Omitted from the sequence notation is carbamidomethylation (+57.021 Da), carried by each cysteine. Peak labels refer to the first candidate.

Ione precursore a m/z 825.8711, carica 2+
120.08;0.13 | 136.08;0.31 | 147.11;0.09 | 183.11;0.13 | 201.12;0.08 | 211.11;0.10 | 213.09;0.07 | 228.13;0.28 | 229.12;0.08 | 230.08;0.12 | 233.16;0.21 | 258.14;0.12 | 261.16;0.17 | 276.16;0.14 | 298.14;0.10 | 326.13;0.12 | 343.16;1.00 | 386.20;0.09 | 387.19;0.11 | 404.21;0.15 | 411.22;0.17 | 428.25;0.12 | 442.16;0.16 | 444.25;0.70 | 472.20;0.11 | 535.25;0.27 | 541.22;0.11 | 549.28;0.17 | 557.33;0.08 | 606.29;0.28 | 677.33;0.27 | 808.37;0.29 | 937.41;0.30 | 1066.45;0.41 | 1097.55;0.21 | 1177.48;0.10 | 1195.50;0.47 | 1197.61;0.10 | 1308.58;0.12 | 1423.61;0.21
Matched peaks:
ion	m/z
y1	147.11
internal-DL-CO	201.12
b2-NH3	211.11
b2	228.13
internal-DL	229.12
internal-ND	230.08
y2-H2O	258.14
y2	276.16
b3-NH3	326.13
b3	343.16
y3-H2O	386.20
y3-NH3	387.19
y3	404.21
internal-NDLE	472.20
y4	535.25
y5	606.29
y6	677.33
y7	808.37
y8	937.41
y9	1066.45
y10-H2O	1177.48
y10	1195.50
y11	1308.58
y12	1423.61
Putative peptide: LNDLEEEMAAMQEK - near certain
Error: -0.0 ppm; Intensity explained: 65%; Cleavages seen: 12 of 13; Organism: Psylliodes chrysocephalus; Precursor neutral mass: 1649.728 Da

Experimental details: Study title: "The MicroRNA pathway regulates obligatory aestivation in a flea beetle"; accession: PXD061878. The sample material stems from Psylliodes chrysocephalus. Sample conditions: material: whole body, adult females (pool of 4). Protease used: trypsin. Spectra from Q Exactive, fragmentation method HCD.